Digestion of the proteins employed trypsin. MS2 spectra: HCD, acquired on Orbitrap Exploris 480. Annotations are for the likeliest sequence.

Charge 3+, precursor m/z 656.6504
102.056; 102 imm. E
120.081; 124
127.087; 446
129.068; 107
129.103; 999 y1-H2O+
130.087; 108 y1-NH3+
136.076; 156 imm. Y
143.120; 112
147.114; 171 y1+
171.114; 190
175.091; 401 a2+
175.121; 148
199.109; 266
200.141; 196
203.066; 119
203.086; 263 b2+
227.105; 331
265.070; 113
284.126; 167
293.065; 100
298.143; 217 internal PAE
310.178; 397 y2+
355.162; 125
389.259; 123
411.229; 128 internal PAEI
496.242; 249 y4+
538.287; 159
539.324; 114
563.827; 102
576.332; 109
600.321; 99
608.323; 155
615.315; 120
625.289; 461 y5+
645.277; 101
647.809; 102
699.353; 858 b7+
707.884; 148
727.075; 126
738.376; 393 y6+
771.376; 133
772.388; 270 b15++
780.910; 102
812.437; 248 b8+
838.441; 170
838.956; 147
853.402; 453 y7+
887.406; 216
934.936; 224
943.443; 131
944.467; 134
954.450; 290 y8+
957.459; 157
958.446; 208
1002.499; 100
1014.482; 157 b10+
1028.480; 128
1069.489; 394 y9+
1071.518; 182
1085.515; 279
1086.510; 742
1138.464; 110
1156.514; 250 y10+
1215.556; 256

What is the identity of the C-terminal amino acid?
Lysine, written K.

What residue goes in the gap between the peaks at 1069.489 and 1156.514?
That is a gap of 87.025, so it matches serine (S) (residue mass 87.032).

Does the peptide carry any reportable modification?
No, none to report.

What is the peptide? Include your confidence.
AMAKPAEISDTDIEADYK - 0.99

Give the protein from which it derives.
Periplasmic chaperone PpiD (C3Y92_03140, A0A4P6HMG5, Solidesulfovibrio carbinolicus), residues 238 to 255.